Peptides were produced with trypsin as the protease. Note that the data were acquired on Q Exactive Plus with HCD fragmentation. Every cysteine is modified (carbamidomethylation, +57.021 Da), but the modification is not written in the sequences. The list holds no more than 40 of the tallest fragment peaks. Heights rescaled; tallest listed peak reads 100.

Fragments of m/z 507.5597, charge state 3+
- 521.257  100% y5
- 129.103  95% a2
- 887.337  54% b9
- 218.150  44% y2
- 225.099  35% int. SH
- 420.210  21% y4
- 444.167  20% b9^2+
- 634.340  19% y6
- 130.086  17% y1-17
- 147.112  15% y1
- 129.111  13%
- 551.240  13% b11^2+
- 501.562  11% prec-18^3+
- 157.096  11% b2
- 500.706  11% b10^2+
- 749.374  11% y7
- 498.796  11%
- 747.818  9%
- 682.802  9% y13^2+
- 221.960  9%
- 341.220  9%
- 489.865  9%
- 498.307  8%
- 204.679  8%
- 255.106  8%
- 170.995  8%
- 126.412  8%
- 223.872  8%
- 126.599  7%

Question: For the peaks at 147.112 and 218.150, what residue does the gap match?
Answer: For a gap of 71.038, the match is alanine (A), with residue mass 71.037.

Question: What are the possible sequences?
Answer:
1) GVSHSCSGDITSDAK (almost certain)

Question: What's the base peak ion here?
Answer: m/z 521.257 is assigned as y5, that is, the last 5 residues (TSDAK), charge 1+.